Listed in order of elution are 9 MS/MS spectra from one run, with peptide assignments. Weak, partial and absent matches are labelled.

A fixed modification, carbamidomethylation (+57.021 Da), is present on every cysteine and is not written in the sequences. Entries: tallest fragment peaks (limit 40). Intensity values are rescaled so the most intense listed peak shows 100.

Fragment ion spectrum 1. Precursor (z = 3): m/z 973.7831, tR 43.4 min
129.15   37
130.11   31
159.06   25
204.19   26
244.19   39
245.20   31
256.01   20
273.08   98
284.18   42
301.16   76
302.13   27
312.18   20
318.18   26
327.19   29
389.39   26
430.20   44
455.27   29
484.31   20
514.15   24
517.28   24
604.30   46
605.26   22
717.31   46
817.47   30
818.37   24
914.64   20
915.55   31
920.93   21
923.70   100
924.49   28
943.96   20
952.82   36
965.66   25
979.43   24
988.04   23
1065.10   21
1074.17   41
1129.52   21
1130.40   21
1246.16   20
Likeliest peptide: NWETEITAQPDGGKTEN(+0.98)CAVLSGAANGK (50%); else NWETEITAQ(+0.98)PDGGKTENCAVLSGAANGK (25%)
The peaks do not settle the modification site.
Fragment annotation, taking the likeliest candidate:
129.15: y1-18
159.06: imm. W
204.19: y2
273.08: a2
301.16: b2
318.18: y3
389.39: y4
430.20: b3
514.15: b4-17
517.28: y6
604.30: y7
605.26: y7 isotope
717.31: y8
923.70: y19^2+
979.43: y20-17^2+ or y20-18^2+
988.04: y20^2+
1065.10: y22-18^2+
1074.17: y22^2+

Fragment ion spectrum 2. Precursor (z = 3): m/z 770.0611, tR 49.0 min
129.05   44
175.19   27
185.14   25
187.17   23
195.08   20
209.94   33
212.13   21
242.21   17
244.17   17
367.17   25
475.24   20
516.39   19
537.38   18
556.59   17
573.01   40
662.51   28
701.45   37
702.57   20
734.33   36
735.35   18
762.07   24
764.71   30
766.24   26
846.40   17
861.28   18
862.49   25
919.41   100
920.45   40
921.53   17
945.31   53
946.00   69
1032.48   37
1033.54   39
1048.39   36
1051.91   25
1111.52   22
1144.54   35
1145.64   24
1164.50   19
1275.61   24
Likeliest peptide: LVQYRGEVQAMLGQSTEELR with an M+1 precursor (65%); else LVQYRGEVQAMLGQ(+0.98)STEELR (20%)
Protein match: Apolipoprotein E (APOE, P02649)
Fragment annotation, taking the likeliest candidate:
175.19: y1
185.14: a2
195.08: b2-18
537.38: b9^2+
573.01: b10^2+
734.33: y6
735.35: y6 isotope
846.40: b7
862.49: y7
919.41: y8
920.45: y8 isotope
946.00: b17^2+
1032.48: y9
1048.39: y18^2+
1144.54: b10
1145.64: b10 isotope
1275.61: b11

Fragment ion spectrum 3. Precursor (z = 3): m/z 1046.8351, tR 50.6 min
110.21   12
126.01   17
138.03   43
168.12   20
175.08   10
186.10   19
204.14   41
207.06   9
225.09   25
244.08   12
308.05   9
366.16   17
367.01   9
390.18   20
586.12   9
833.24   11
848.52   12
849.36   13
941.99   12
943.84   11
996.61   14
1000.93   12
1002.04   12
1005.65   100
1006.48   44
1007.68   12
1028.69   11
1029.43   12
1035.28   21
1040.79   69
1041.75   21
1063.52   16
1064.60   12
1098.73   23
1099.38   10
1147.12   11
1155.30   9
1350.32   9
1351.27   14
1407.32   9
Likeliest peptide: HSTIFENLANKADRDQ(+0.98)YELLCLDN(+0.98)TR (30%); else HSTIFENLAN(+0.98)KADRDQYELLCLDNTR with an M+1 precursor (25%); else HSTIFENLAN(+0.98)KADRDQ(+0.98)YELLCLDNTR (15%); else HSTIFEN(+0.98)LANKADRDQ(+0.98)YELLCLDNTR (5%)
Fragment annotation, taking the likeliest candidate:
110.21: imm. H
175.08: y1
207.06: b2-18
225.09: b2
308.05: b3-18
390.18: y6^2+
586.12: b5
849.36: y13^2+
996.61: b9-17
1005.65: y8
1040.79: precursor-18^3+
1063.52: y17^2+
1099.38: y18^2+
1407.32: y23^2+

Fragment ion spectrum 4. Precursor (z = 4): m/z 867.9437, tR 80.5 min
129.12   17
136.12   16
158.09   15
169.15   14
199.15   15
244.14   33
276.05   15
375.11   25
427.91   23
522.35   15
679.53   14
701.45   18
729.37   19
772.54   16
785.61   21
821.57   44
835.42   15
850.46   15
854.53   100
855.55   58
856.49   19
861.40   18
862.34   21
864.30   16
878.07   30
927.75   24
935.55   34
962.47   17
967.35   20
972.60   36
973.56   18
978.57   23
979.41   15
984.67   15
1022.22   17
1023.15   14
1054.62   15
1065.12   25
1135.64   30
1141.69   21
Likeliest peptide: NAPTPQEFREGEDAVIVCDVVSSLPPTIIWK with an M+1 precursor (85%)
Chemical formula: C155H243N39O49S; Monoisotopic mass: 3466.7443 Da; Protein match: Neural cell adhesion molecule 1 (NCAM1, P13591); Residues whose order the peaks leave open: N1-V15, C18-D19, S23-L24, P25-K31
Fragment annotation:
129.12: y1-18
158.09: a2
169.15: b2-17
427.91: y7^2+
821.57: b15^2+
854.53: y7
855.55: y7 isotope
878.07: b16^2+
927.75: b17^2+
1054.62: y9
1065.12: b19^2+
1141.69: y10

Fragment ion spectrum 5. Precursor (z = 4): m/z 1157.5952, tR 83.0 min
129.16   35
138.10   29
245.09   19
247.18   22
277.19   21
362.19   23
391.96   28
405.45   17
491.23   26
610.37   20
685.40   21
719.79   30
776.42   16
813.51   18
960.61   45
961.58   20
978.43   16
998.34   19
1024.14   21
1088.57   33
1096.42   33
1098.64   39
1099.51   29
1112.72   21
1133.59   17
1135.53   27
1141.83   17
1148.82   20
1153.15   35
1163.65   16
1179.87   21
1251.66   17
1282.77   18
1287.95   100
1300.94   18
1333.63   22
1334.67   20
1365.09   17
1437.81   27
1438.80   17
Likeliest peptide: VFDEFKPLVEEPQNLIKQNCELFEQ(+0.98)LGEYKFQNALLVR with an M+1 precursor (65%); else VFDEFKPLVEEPQ(+0.98)NLIKQNCELFEQLGEYKFQNALLVR with an M+1 precursor (10%); else VFDEFKPLVEEPQNLIKQN(+0.98)CELFEQ(+0.98)LGEYKFQNALLVR (5%)
Fragment annotation, taking the likeliest candidate:
138.10: y2^2+
247.18: b2
362.19: b3
491.23: b4
610.37: a5
685.40: y6
719.79: y12^2+
776.42: y13^2+
813.51: y7
960.61: y8
961.58: y8 isotope
1088.57: y9
1098.64: y27^3+
1141.83: y28^3+
1153.15: precursor-18^4+
1179.87: y19^2+
1251.66: y10
1287.95: y32^3+
1300.94: y21^2+
1333.63: b11
1334.67: b11 isotope
1365.09: y22^2+
1437.81: y12
1438.80: y12 isotope

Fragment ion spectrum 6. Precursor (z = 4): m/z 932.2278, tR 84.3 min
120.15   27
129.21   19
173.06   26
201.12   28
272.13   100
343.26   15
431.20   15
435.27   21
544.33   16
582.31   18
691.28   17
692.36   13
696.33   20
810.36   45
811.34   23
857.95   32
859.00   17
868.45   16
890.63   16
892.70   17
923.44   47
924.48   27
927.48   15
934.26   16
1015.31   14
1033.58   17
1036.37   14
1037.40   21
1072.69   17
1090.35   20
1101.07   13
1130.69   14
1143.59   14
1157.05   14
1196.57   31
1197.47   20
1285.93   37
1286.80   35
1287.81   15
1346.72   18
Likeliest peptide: TVAAPSVFIFPPSDEQLKSGTASVVCLLNNFYPR with an M+1 precursor (35%); else TVAAPSVFIFPPSDEQ(+0.98)LKSGTASVVCLLNNFYPR (35%); else TVAAPSVFIFPPSDEQLKSGTASVVCLLN(+0.98)NFYPR (5%)
Fragment annotation, taking the likeliest candidate:
120.15: imm. F
173.06: a2
201.12: b2
272.13: y2 or b3
343.26: b4
435.27: y3
582.31: y4
696.33: y5
810.36: y6
811.34: y6 isotope
868.45: b9-18
923.44: y7
924.48: y7 isotope
927.48: precursor-18^4+
1033.58: b10
1036.37: b20^2+ or y8
1130.69: b11
1157.05: b23-18^2+
1196.57: y9
1197.47: y9 isotope
1346.72: y24^2+

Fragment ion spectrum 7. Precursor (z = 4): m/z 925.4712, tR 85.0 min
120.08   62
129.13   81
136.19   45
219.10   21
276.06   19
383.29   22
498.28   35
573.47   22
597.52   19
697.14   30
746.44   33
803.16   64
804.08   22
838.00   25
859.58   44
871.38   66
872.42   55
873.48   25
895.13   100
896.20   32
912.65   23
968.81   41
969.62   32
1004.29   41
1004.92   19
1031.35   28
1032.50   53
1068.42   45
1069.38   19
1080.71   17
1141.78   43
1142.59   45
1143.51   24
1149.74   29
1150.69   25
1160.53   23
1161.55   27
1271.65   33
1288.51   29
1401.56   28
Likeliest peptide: FKDLGEENFKALVLIAFAQYLQQ(+0.98)CPFEDHVK (75%); else FKDLGEENFKALVLIAFAQYLQ(+0.98)QCPFEDHVK (5%)
The peaks do not settle the modification site.
Protein match: Albumin (ALB, P02768)
Fragment annotation, taking the likeliest candidate:
120.08: imm. F
129.13: y1-18
136.19: imm. Y
276.06: b2
383.29: y3
498.28: y4
573.47: b15^3+
697.14: b12^2+
746.44: b13^2+
803.16: b14^2+
859.58: b15^2+
871.38: y7
895.13: b16^2+
968.81: b17^2+
1004.29: b18^2+
1031.35: y8
1068.42: b19^2+
1149.74: b20^2+
1160.53: y9
1288.51: y10
1401.56: y11

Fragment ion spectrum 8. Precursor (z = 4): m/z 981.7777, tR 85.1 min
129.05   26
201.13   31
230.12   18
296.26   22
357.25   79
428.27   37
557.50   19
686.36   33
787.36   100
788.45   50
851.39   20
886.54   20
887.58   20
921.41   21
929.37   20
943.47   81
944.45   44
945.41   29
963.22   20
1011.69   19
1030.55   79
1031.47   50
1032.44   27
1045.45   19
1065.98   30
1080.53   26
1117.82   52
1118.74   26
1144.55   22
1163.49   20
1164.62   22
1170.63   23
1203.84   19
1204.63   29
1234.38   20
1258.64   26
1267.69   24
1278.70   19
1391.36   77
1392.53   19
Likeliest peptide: LSITGTYDLKSVLGQLGITKVFSN(+0.98)GADLSGVTEEAPLK with an M+1 precursor (90%)
Chemical formula: C175H288N42O59; Monoisotopic mass: 3922.0827 Da; Protein match: Alpha-1-antitrypsin (SERPINA1, P01009); Residues whose order the peaks leave open: L1-S2, I3-T4, G5-D8, L9-V12, L13-L16, G17-K20, V21-A26, D27-L28, P36-K38
Fragment annotation:
129.05: y1-18
201.13: b2
296.26: b3-18
357.25: y3
428.27: y4
557.50: y5
686.36: y6
787.36: y7
788.45: y7 isotope
851.39: b8
886.54: y8
943.47: y9
944.45: y9 isotope
1030.55: y10
1031.47: y10 isotope
1045.45: b20^2+
1117.82: y22^2+
1170.63: y34^3+
1258.64: y12
1278.70: b12

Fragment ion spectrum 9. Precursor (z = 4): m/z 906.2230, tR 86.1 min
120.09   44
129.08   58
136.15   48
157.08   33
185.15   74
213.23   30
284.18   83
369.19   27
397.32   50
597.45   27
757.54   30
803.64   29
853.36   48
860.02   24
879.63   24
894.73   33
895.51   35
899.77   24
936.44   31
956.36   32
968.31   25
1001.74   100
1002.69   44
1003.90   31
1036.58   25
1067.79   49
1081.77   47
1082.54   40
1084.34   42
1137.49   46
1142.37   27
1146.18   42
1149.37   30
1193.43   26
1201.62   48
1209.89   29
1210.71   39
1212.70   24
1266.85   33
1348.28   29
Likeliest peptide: ALVLIAFAQYLQQ(+0.98)CPFEDHVKLVNEVTEFAK (60%); else ALVLIAFAQYLQ(+0.98)QCPFEDHVKLVNEVTEFAK (15%)
The peaks do not settle the modification site.
Fragment annotation, taking the likeliest candidate:
120.09: imm. F
129.08: y1-18
136.15: imm. Y
157.08: a2
185.15: b2
284.18: b3
369.19: a4
397.32: b4
757.54: y13^2+
879.63: y15^2+
1001.74: y17^2+
1036.58: y9
1081.77: y18^2+
1146.18: y19^2+
1149.37: y10
1209.89: y20^2+
1266.85: y21^2+
1348.28: y22^2+

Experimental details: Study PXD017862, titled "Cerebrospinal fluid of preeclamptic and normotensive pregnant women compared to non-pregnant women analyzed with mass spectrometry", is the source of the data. Organism(s): Homo sapiens. Sample details: material: cerebrospinal fluid; clinical group: non-pregnant. Digestion enzyme: trypsin. Acquisition details: instrument Orbitrap Fusion Lumos, fragmentation HCD. Fragment m/z values are accurate only to about 0.5.